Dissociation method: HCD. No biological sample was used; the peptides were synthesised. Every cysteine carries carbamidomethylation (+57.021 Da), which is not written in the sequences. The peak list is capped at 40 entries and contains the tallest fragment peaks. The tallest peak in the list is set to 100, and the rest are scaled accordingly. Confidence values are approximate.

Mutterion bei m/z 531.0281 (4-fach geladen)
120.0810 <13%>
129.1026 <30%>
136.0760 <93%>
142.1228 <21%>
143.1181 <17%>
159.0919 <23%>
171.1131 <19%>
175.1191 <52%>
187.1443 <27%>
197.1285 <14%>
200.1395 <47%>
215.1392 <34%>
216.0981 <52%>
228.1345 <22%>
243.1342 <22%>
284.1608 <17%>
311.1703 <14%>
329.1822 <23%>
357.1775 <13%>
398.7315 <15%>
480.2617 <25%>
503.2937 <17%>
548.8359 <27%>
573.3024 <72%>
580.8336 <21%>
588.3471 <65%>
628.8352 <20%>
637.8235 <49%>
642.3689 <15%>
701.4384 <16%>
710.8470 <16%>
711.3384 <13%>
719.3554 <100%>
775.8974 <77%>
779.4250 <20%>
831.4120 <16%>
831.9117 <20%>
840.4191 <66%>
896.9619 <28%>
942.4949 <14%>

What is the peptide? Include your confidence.
ITNLEIYEWYHRNITR
Estimated probability: 99%

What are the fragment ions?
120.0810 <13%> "none"
129.1026 <30%> "none"
136.0760 <93%> "imm Y"
142.1228 <21%> "none"
143.1181 <17%> "none"
159.0919 <23%> "imm W"
171.1131 <19%> "none"
175.1191 <52%> "y1"
187.1443 <27%> "a2"
197.1285 <14%> "b2-H2O"
200.1395 <47%> "internal NL-CO"
215.1392 <34%> "b2"
216.0981 <52%> "internal TN"
228.1345 <22%> "internal NL"
243.1342 <22%> "internal LE"
284.1608 <17%> "none"
311.1703 <14%> "b3-H2O"
329.1822 <23%> "b3"
357.1775 <13%> "internal NLE"
398.7315 <15%> "y6 2+"
480.2617 <25%> "y7 2+"
503.2937 <17%> "y4"
548.8359 <27%> "none"
573.3024 <72%> "y8 2+"
580.8336 <21%> "none"
588.3471 <65%> "none"
628.8352 <20%> "none"
637.8235 <49%> "y9 2+"
642.3689 <15%> "y5-NH3"
701.4384 <16%> "none"
710.8470 <16%> "y10-NH3 2+"
711.3384 <13%> "none"
719.3554 <100%> "y10 2+"
775.8974 <77%> "y11 2+"
779.4250 <20%> "y6-NH3"
831.4120 <16%> "y12-H2O 2+"
831.9117 <20%> "y12-NH3 2+"
840.4191 <66%> "y12 2+"
896.9619 <28%> "y13 2+"
942.4949 <14%> "y7-NH3"

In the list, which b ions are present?
b2 and b3.

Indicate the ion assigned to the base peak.
m/z 719.3554: y10 2+, the last 10 residues (YEWYHRNITR), charge 2+.

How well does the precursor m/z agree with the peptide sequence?
Calculation gives m/z 531.0274, hence an error of +1.4 ppm.

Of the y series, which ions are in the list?
y1, y4, y6, y7, y8, y9, y10, y11, y12 and y13.